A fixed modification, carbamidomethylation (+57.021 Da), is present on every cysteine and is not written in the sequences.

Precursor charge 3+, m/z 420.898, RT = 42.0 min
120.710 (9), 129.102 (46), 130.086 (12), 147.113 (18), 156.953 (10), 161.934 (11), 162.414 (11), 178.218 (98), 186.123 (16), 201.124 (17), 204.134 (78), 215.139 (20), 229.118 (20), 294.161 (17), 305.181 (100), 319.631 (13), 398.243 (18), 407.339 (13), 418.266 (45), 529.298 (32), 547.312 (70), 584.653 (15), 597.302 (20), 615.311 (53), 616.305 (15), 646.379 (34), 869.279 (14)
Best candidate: TK(gg)DGVVEITGK, 0.99
Mods: a diglycine remnant of ubiquitin on K2 | Theoretical neutral mass: 1259.6721 Da | Backbone bonds with an ion: 6 of 10 | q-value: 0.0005 | Protein match: Heat shock protein beta-1 (HSPB1, P04792) | Species: Homo sapiens | Precursor neutral mass: 1259.672 Da
Peak annotations: 147.113 y1, 204.134 y2, 305.181 y3, 418.266 y4, 547.312 y5, 646.379 y6, 615.311 b5, 129.102 y1-H2O, 130.086 y1-NH3, 186.123 y2-H2O, 201.124 y4-NH3++, 529.298 y5-H2O, 597.302 b5-H2O, 215.139 internal-IT, 229.118 internal-VE

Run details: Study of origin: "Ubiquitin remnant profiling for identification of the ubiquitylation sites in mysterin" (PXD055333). Material from Homo sapiens was analysed. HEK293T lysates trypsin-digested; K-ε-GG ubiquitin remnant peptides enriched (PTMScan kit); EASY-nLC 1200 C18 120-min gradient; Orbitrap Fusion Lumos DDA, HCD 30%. The sample: strain: HEK293T; material: cells; genotype: mysterin RING finger and RZ finger mutant (H4014N/H4509A) overexpression; extract: K-ε-GG ubiquitin remnant peptide enrichment. Proteins were proteolysed with trypsin. Acquisition: HCD on Orbitrap Fusion Lumos.